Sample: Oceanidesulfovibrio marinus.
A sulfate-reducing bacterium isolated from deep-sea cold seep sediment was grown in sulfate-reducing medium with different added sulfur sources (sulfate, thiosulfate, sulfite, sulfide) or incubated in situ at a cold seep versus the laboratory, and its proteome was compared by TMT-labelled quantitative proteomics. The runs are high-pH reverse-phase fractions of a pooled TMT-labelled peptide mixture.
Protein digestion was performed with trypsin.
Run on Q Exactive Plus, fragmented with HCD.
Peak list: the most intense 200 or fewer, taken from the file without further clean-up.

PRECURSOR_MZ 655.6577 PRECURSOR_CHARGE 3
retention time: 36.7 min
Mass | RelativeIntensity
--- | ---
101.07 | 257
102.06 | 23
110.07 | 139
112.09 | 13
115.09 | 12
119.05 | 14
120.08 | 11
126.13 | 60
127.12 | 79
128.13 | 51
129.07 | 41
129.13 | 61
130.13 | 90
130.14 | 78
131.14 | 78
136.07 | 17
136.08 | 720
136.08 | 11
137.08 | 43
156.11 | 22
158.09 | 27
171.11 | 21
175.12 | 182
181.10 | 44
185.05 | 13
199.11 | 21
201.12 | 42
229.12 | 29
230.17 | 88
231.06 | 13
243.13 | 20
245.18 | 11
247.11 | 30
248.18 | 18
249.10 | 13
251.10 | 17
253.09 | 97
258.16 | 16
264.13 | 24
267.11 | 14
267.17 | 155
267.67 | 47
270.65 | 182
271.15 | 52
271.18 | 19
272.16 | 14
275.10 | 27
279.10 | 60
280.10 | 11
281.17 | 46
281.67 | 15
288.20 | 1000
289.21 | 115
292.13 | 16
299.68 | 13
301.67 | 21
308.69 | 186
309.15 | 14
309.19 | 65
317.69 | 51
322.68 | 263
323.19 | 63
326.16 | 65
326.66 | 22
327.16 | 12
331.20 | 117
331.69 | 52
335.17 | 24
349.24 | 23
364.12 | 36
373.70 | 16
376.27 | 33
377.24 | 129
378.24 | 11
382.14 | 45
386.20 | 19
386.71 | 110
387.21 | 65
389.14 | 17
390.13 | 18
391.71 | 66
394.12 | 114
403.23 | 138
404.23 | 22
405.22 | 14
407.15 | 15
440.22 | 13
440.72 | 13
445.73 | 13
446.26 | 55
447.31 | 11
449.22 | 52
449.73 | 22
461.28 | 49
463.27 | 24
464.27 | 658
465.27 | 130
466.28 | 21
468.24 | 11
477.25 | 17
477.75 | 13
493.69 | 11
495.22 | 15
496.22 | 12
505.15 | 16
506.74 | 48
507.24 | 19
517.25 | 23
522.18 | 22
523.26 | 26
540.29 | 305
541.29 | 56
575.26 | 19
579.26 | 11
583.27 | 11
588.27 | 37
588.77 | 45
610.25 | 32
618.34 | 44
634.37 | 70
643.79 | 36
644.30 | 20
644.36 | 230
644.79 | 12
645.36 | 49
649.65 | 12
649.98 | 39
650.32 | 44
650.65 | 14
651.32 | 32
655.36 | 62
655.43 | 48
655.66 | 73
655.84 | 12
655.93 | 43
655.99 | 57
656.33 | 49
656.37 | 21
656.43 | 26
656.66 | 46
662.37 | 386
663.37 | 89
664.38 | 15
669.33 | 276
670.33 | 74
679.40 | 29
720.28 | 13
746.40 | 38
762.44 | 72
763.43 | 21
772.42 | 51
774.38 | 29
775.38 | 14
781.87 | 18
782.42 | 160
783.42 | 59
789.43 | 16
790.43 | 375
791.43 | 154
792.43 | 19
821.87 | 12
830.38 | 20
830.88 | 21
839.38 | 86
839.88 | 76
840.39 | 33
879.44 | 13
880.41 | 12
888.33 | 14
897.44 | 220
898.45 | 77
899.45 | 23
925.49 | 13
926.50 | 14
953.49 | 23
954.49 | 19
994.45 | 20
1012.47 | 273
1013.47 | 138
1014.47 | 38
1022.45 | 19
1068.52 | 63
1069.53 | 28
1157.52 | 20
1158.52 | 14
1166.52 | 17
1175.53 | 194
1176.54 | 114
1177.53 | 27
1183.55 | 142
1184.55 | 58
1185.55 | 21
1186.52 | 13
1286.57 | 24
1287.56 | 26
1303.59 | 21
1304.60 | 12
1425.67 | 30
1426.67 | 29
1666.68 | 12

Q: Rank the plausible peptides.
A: (tmt)-FSPTQYDDLEHDLR 0.99

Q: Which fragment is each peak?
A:
  175.12 y1
  288.20 y2
  403.23 y3
  540.29 y4
  270.65 y4 2+
  669.33 y5
  335.17 y5 2+
  782.42 y6
  391.71 y6 2+
  897.44 y7
  449.22 y7 2+
  1012.47 y8
  506.74 y8 2+
  1175.53 y9
  588.27 y9 2+
  1303.59 y10
  377.24 b1
  464.27 b2
  662.37 b4
  790.43 b5
  953.49 b6
  1068.52 b7
  1183.55 b8
  1425.67 b10
  781.87 b11 2+
  839.38 b12 2+
  158.09 y1-NH3
  271.18 y2-NH3
  386.20 y3-NH3
  523.26 y4-NH3
  326.16 y5-H2O 2+
  879.44 y7-H2O
  880.41 y7-NH3
  440.22 y7-H2O 2+
  994.45 y8-H2O
  1157.52 y9-H2O
  579.26 y9-H2O 2+
  1286.57 y10-NH3
  643.79 y10-NH3 2+
  446.26 b2-H2O
  644.36 b4-H2O
  772.42 b5-H2O
  1166.52 b8-NH3
  830.38 b12-H2O 2+
  349.24 a1
  634.37 a4
  762.44 a5
  925.49 a6
  649.65 precursor-H2O 3+
  649.98 precursor-NH3 3+
  655.66 precursor 3+
  171.11 int. PT-CO
  181.10 int. PT-H2O
  199.11 int. PT
  201.12 int. DL-CO
  229.12 int. DL
  231.06 int. DD
  243.13 int. LE
  249.10 int. EH-H2O
  251.10 int. YD-CO
  253.09 int. HD
  264.13 int. QY-CO
  267.11 int. EH
  279.10 int. YD
  292.13 int. QY
  309.15 int. PTQ-H2O
  327.16 int. PTQ
  364.12 int. EHD-H2O
  382.14 int. EHD
  394.12 int. YDD
  407.15 int. QYD
  495.22 int. DLEH
  522.18 int. QYDD
  720.28 int. PTQYDD
  101.07 imm(Q)
  102.06 imm(E)
  110.07 imm(H)
  112.09 imm(R-NH3)
  120.08 imm(F)
  136.08 imm(Y)
  230.17 intact tag
  126.13 reporter
  127.12 reporter
  128.13 reporter
  129.13 reporter
  130.13 reporter
  130.14 reporter
  131.14 reporter
  137.08 imm(Y) 13C
  271.15 y4 2+ 13C
  280.10 int. YD 13C
  289.21 y2 13C
  326.66 y5-H2O 2+ 13C
  378.24 b1 13C
  404.23 y3 13C
  440.72 y7-H2O 2+ 13C
  449.73 y7 2+ 13C
  465.27 b2 13C
  466.28 b2 13C2
  507.24 y8 2+ 13C
  541.29 y4 13C
  588.77 y9 2+ 13C
  645.36 b4-H2O 13C
  650.32 precursor-NH3 3+ 13C
  650.65 precursor-NH3 3+ 13C2
  655.99 precursor 3+ 13C
  656.33 precursor 3+ 13C2
  656.66 precursor 3+ 13C3
  663.37 b4 13C
  664.38 b4 13C2
  670.33 y5 13C
  763.43 a5 13C
  783.42 y6 13C
  791.43 b5 13C
  792.43 b5 13C2
  830.88 b12-H2O 2+ 13C
  839.88 b12 2+ 13C
  840.39 b12 2+ 13C2
  898.45 y7 13C
  899.45 y7 13C2
  926.50 a6 13C
  954.49 b6 13C
  1013.47 y8 13C
  1014.47 y8 13C2
  1069.53 b7 13C
  1158.52 y9-H2O 13C
  1176.54 y9 13C
  1184.55 b8 13C
  1185.55 b8 13C2
  1287.56 y10-NH3 13C
  1304.60 y10 13C
  1426.67 b10 13C

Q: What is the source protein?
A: Glycosyltransferase family 2 protein (E8L03_01170, A0ABX6NDF1), residues 468 to 481 (shared; other genes: 1).